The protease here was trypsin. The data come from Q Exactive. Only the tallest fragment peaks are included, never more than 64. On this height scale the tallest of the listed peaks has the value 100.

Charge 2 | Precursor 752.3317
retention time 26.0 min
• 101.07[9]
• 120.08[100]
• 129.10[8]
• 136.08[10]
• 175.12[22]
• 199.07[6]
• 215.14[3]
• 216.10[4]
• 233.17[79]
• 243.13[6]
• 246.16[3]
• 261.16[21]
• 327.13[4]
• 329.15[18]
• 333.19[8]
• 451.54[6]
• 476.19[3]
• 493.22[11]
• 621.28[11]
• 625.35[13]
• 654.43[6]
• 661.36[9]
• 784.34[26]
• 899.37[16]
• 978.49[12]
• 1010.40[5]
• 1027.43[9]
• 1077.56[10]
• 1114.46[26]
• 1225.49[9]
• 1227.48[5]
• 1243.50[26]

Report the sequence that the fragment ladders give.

With a charge of 2+, the precursor at m/z 752.3317 amounts to 1502.649 Da as a neutral molecule.

Stepping through the y ions from the C-terminus, beginning from water plus a proton (19.018):
y1 175.12: +156.10 = R
y2 246.16: +71.04 = A
y3 333.19: +87.03 = S
y4 493.22: +160.03 = C(+57.02)
y5 621.28: +128.06 = Q
y6 784.34: +163.06 = Y
y7 899.37: +115.03 = D
y8 1027.43: +128.06 = Q
y9 1114.46: +87.03 = S
y10 1243.50: +129.04 = E
From the last y ion to the whole peptide (MH+): 260.16 = tentatively F + L/I, order unknown

Together the steps give [260.16 Da]ESQDYQC[Carbamidomethyl]SAR, with each open stretch written as its mass.

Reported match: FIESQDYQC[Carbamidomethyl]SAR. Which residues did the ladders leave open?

FI weighs 260.152, for the gap of 260.16.
Total: 1502.646 Da calculated, 1502.649 Da from the precursor.

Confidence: 0.99
Marked peaks:
175.12 → y1
246.16 → y2
333.19 → y3
493.22 → y4
621.28 → y5
784.34 → y6
899.37 → y7
1027.43 → y8
1114.46 → y9
1243.50 → y10
261.16 → b2
476.19 → y4-17
1010.40 → y8-17
1225.49 → y10-18
233.17 → a2
215.14 → internal IE-28
216.10 → internal SQ
243.13 → internal IE
101.07 → immonium Q
120.08 → immonium F
136.08 → immonium Y